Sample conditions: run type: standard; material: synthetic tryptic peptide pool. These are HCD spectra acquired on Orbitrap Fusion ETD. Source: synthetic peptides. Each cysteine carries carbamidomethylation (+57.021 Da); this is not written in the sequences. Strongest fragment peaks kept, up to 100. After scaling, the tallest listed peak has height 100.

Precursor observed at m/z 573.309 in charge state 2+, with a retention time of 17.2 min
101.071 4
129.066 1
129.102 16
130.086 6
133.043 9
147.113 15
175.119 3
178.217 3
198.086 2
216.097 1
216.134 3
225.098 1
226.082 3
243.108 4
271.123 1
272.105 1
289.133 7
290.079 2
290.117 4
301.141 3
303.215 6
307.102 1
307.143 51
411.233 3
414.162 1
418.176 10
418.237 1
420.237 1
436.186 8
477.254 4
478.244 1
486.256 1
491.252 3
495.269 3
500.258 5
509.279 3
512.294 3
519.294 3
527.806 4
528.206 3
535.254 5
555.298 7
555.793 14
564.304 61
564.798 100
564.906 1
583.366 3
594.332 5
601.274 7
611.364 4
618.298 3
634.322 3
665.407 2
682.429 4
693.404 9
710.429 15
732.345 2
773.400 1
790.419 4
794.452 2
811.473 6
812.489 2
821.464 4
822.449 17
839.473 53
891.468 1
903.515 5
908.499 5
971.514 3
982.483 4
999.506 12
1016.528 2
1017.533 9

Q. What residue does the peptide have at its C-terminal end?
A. K (lysine).

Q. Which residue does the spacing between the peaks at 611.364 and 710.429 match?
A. gap=99.065; residue=valine (V); residue mass=99.068

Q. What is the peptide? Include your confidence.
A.
1. QNLRVVECK (99%)

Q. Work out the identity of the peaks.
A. a1 101.071, y1-H2O 129.102, y1-NH3 130.086, immonium C(cam) 133.043, y1 147.113, b2-H2O 225.098, b2-NH3 226.082, b2 243.108, y2-H2O 289.133, int EC 290.079, y2-NH3 290.117, y2 307.143, b7-H2O(2+) 411.233, y3-H2O 418.176, b7(2+) 420.237, y3 436.186, b8-H2O(2+) 491.252, b4-NH3 495.269, b8(2+) 500.258, y8(2+) 509.279, b4 512.294, y4 535.254, precursor-H2O(2+) 564.304, precursor-NH3(2+) 564.798, a5 583.366, b5-NH3 594.332, b5 611.364, y5 634.322, a6 682.429, b6-NH3 693.404, b6 710.429, y6-NH3 773.400, y6 790.419, a7 811.473, a7 isotope 812.489, b7-H2O 821.464, b7-NH3 822.449, b7 839.473, y7 903.515, a8 971.514, b8-NH3 982.483, b8 999.506

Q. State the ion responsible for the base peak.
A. m/z 564.798 is assigned as precursor-NH3(2+), that is, the whole peptide after loss of ammonia.

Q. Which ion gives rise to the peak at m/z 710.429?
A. For m/z 710.429, the assignment is b6: the first 6 residues (QNLRVV), charge 1+.

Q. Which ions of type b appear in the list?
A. b2, b4, b5, b6, b7 and b8.

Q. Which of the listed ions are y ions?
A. y1, y2, y3, y4, y5, y6, y7 and y8.